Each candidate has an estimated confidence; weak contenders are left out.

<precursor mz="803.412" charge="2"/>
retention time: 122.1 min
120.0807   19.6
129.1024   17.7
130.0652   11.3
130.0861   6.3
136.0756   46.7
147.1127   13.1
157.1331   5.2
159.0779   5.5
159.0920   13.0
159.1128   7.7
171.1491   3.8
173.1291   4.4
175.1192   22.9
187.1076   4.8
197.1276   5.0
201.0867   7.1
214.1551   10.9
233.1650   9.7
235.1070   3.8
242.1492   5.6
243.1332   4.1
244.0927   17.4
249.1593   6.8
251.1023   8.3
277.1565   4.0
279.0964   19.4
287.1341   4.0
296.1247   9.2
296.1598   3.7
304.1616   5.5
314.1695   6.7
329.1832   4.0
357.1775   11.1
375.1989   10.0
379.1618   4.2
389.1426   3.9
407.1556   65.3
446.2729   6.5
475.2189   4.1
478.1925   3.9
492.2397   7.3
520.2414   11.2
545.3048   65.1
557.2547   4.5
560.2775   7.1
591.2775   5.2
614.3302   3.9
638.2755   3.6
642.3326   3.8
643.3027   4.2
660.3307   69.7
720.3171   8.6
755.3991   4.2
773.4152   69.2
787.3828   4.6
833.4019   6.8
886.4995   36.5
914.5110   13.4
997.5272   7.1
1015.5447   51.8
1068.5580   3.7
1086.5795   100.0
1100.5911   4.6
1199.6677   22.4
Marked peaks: 175.1192 (y1); 304.1616 (y2); 375.1989 (y3); 545.3048 (y5); 660.3307 (y6); 773.4152 (y7); 886.4995 (y8); 1015.5447 (y9); 1086.5795 (y10); 1199.6677 (y11); 279.0964 (b2); 407.1556 (b3); 520.2414 (b4); 591.2775 (b5); 720.3171 (b6); 833.4019 (b7); 287.1341 (y2-17); 643.3027 (y6-17); 755.3991 (y7-18); 997.5272 (y9-18); 389.1426 (b3-18); 251.1023 (a2); 379.1618 (a3); 201.0867 (internal AE); 214.1551 (internal QI-28); 242.1492 (internal QI); 243.1332 (internal EL); 244.0927 (internal DQ); 296.1598 (internal IAE-18); 314.1695 (internal IAE); 357.1775 (internal DQI); 136.0756 (Y immonium)
Call: YDQIAELLN(deam)GIAER
Estimated confidence: confident, 99%
Competing matches: nothing close
Modifications: deamidation on N9
Chemical formula: C70H112N18O25
Calculated monoisotopic mass: 1604.8046 Da
Explained intensity: 76%
Bonds covered: 11 of 13
Residues the ladder does not order: Y1-D2, G10-I11

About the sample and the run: The analysed material came from Arabidopsis thaliana. Sample details: material: seedlings; time: 8 days growth, 6 h biotin labelling; medium: liquid medium; extract: streptavidin-purified biotinylated proteins, on-bead trypsin digest. Proteolysis was carried out with trypsin. For these measurements the instrument was Q Exactive Plus.